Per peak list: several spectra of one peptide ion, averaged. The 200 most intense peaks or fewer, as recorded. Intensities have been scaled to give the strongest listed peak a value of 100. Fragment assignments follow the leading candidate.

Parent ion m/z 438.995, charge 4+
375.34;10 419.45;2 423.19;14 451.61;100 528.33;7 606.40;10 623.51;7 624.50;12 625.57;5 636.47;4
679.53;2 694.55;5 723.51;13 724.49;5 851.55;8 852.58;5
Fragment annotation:
mz,ion
451.61,y1 or y5^2+
528.33,b7^2+
606.40,b3-H2O
624.50,b3
625.57,b3 13C
723.51,b4
724.49,b4 13C
851.55,b5
852.58,b5 13C
Possible peptides:
1. (itraq8)-AFTVQFGSC(cam)K(itraq8) (90%)
Modifications: an iTRAQ 8-plex tag on the N-terminus, carbamidomethylation on C9 and an iTRAQ 8-plex tag on K10; Elemental formula: C65[13C]14H125N19[15N]2O21S; Cleavages seen: 4 of 9; Taxon: Arabidopsis thaliana; Stretches of unproven order: A1-T3, F6-G7, S8-K10

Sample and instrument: Biological source: Arabidopsis thaliana. Peptides were fragmented with CID. MS2 resolution: low (0.5 m/z tolerance).